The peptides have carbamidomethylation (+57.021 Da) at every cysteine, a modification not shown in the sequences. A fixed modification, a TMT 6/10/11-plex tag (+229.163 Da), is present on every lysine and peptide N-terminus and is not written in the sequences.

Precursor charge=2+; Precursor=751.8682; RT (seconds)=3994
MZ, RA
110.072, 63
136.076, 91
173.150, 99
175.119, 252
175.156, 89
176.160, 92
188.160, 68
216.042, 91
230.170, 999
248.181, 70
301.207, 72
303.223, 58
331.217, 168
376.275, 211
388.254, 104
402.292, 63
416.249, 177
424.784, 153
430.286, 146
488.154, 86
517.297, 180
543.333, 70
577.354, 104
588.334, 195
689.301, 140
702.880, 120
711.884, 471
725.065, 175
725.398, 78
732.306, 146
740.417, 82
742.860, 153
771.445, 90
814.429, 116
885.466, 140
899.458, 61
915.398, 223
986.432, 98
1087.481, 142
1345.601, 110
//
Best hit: WTAPEAISY(+79.97)R
Est. probability: 0.99
Other contenders: nothing close
Molecular formula: C63[13C]4H101N15[15N]O21P
Mass error: +3.3 ppm
Share of listed intensity explained: 55%
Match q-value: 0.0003
Taxon: Homo sapiens
Residues whose order the peaks leave open: P4-E5, I7-Y9
Identified fragments: imm(Y) (136.076); y1+ (175.119); imm(Y(ph)) (216.042); cleaved tag (230.170); a1+ (388.254); b1+ (416.249); y3-NH3+ (488.154); b2+ (517.297); b3+ (588.334); y5+ (689.301); prec-H3PO4++ (702.880); prec-H2O++ (742.860); b5+ (814.429); b6+ (885.466); y7+ (915.398); y8+ (986.432); y9+ (1087.481)

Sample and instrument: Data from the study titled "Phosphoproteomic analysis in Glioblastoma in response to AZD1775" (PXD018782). The analysed material came from Homo sapiens. The sample: strain: patient-derived xenograft line GBM84; material: glioblastoma xenograft tumour tissue; health: glioblastoma; method: TMT6plex labelling. The digesting enzyme was trypsin. Fragmentation technique: HCD.